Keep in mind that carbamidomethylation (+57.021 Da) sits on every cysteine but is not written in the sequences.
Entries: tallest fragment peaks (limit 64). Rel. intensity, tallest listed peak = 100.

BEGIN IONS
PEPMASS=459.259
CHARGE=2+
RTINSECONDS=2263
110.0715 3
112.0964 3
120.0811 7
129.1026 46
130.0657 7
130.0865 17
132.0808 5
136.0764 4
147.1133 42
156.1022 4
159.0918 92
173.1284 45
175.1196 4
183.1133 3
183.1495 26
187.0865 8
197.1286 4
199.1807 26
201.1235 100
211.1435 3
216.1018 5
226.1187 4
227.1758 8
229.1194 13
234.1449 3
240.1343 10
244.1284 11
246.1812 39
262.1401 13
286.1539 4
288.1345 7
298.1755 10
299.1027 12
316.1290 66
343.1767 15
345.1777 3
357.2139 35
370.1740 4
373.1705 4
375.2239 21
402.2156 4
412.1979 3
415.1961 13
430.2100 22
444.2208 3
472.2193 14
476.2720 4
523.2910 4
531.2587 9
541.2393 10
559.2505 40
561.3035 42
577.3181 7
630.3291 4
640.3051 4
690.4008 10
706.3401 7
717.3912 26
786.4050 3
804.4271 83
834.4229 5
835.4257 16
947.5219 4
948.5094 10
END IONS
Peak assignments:
mz,ion
147.11,y1 +K
246.18,y2 +V
375.22,y3 +E
561.30,y4 +W
717.39,y6 +GV
804.43,y7 +S
201.12,b2 +IS
357.21,b4 +GV
129.10,y1-H2O
130.09,y1-NH3
183.11,b2-H2O
240.13,b3-H2O
173.13,a2
226.12,internal-SGV-H2O
229.12,internal-EV
244.13,internal-SGV
286.15,internal-VW
288.13,internal-WE-CO
316.13,internal-WE
343.18,internal-GVW
415.20,internal-VWE
430.21,internal-SGVW
472.22,internal-GVWE
159.09,imm(W)
What it could be:
* ISGVWEVK [99%]
Molecular formula: C43H68N10O12
Calculated monoisotopic mass: 916.5018 Da
Cleavages seen: 6 of 7
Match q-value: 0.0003
Protein: Lipocalin-like domain-containing protein (TPE_0819, S5ZT68)
Neutral mass: 916.503 Da
Residues whose order the peaks leave open: G3-V4

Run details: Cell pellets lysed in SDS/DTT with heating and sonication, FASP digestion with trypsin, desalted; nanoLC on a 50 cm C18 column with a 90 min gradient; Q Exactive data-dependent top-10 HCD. The sample: organism: Treponema pedis; material: cell pellet. Enzyme used for proteolysis: trypsin. Analysis was carried out on Q Exactive.